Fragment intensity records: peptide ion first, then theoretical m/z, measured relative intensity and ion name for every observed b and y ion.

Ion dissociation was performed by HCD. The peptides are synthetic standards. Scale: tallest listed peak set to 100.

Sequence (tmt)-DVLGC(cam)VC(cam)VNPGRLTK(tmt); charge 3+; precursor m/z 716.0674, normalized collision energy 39
345.197|100 b1,373.758|2 y4(2+),376.276|38 y1,444.266|53 b2,450.795|26 y6(2+),477.323|24 y2
507.816|7 y7(2+),557.350|45 b3,590.407|25 y3,614.371|25 b4,637.366|8 y9(2+),686.900|7 y10(2+)
766.916|6 y11(2+),774.402|36 b5,778.897|9 b12(2+),795.426|32 y12(2+),851.968|25 y13(2+),873.470|25 b6
885.963|4 b14(2+),900.583|12 y6,901.503|22 y14(2+),1014.626|9 y7,1033.501|14 b7,1113.694|3 y8
1132.569|6 b8,1246.612|6 b9,1273.725|8 y9

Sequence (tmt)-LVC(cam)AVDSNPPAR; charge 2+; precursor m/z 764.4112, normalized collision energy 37
175.119|28 y1,246.156|1 y2,343.209|5 y3,343.254|69 b1,440.262|56 y4,442.323|35 b2
554.305|6 y5,602.353|22 b3,641.337|100 y6,673.390|29 b4,756.363|12 y7,772.459|19 b5
855.432|9 y8,887.486|44 b6,926.469|14 y9,974.518|13 b7,1086.500|31 y10,1088.561|30 b8
1185.568|40 y11,1282.666|1 b10,1353.703|5 b11

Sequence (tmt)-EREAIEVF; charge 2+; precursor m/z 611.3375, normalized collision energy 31
166.086|15 y1,265.155|8 y2,358.200|6 b4(2+),359.213|3 b1,414.742|7 b5(2+),479.264|100 b6(2+)
515.314|5 b2,528.798|52 b7(2+),715.394|2 b4,828.478|7 b5,863.462|4 y7,957.520|34 b6
1056.589|9 b7

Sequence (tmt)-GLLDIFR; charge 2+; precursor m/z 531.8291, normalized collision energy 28
175.119|35 y1,287.192|3 b1,322.187|3 y2,400.276|4 b2,435.271|100 y3,513.360|5 b3
550.298|3 y4,628.387|99 b4,663.382|2 y5,741.471|19 b5,888.539|13 b6

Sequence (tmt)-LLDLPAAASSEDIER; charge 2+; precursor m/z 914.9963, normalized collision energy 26
175.119|19 y1,304.162|2 y2,343.254|24 b1,417.246|28 y3,456.338|16 b2,532.273|8 y4
571.365|100 b3,573.275|1 y11(2+),684.449|50 b4,748.347|2 y6,835.379|4 y7,852.539|4 b6
923.576|5 b7,977.453|3 y9,994.613|5 b8,1145.543|40 y11,1258.627|41 y12,1373.654|9 y13
1412.747|11 b12,1486.738|10 y14,1525.831|1 b13,1654.874|5 b14

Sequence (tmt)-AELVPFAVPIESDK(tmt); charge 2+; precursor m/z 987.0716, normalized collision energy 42
301.207|16 b1,376.276|37 y1,430.250|100 b2,491.303|4 y2,543.334|75 b3,578.335|11 y3
642.402|34 b4,707.377|7 y4,739.455|1 b5,820.461|1 y5,886.524|3 b6,917.514|22 y6
957.561|3 b7,1016.583|2 y7,1087.620|1 y8,1331.741|3 y10

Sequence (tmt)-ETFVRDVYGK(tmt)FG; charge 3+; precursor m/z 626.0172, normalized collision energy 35
359.213|25 b1,431.753|25 b5(2+),460.260|25 b2,489.266|100 b6(2+),607.329|75 b3,620.332|25 b8(2+)
637.387|100 y4,706.397|50 b4,759.419|50 y11(2+),800.450|75 y5,899.519|50 y6,1014.546|25 y7

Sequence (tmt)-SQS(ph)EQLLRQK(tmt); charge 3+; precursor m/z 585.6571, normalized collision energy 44
317.202|52 b1,330.721|7 y3(2+),376.276|100 y1,387.263|9 y4(2+),443.805|10 y5(2+),445.261|33 b2
504.334|63 y2,507.835|30 y6(2+),572.356|10 y7(2+),869.360|4 b5

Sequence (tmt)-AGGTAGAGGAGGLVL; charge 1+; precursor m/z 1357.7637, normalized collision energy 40
231.170|3 y2,301.207|70 b1,358.229|43 b2,415.250|67 b3,516.298|100 b4,587.335|69 b5
644.357|98 b6,715.394|36 b7,772.415|35 b8,829.437|37 b9,900.474|14 b10,957.495|20 b11
1014.517|19 b12,1127.601|3 b13

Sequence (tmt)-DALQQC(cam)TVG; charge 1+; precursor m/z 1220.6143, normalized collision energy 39
345.197|83 b1,416.234|100 b2,529.318|63 b3,657.377|47 b4,785.435|17 b5,945.466|7 b6
1046.514|2 b7

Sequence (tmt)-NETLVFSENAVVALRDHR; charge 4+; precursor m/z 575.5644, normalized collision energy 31
175.119|16 y1,312.178|81 y2,384.217|2 y6(2+),433.751|5 y7(2+),473.256|10 b2,483.286|6 y8(2+)
505.267|3 y13(3+),518.804|8 y9(2+),574.303|43 b3,640.347|25 y11(2+),683.863|67 y12(2+),687.387|100 b4
757.397|96 y13(2+),786.456|56 b5,806.931|19 y14(2+),863.473|2 y15(2+),933.524|5 b6,1020.556|2 b7

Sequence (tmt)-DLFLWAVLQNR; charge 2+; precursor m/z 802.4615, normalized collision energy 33
175.119|44 y1,289.162|10 y2,345.197|100 b1,417.220|12 y3,458.281|55 b2,530.305|20 y4
605.350|90 b3,629.373|19 y5,700.410|43 y6,718.434|76 b4,886.489|61 y7,904.513|36 b5
975.550|54 b6,999.573|40 y8,1074.619|37 b7,1146.642|35 y9,1187.703|13 b8,1259.726|32 y10

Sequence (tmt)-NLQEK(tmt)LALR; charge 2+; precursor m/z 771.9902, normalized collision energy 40
175.119|100 y1,288.203|9 y2,344.213|42 b1,359.240|8 y3,457.297|16 b2,472.324|10 y4
536.332|16 b5(2+),585.356|16 b3,592.874|18 b6(2+),600.387|6 y8(2+),628.392|22 b7(2+),684.934|21 b8(2+)
714.398|19 b4,829.582|11 y5,1071.656|15 b5,1086.683|16 y7,1184.740|20 b6,1199.767|15 y8
1255.777|10 b7

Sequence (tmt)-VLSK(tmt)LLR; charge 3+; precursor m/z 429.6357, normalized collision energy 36
175.119|79 y1,288.203|4 y2,329.239|19 b1,379.776|2 y4(2+),401.287|4 y3,423.292|7 y5(2+)
442.323|10 b2,443.810|100 b4(2+),479.834|26 y6(2+),500.352|76 b5(2+),556.894|40 b6(2+),845.577|6 y5
958.661|10 y6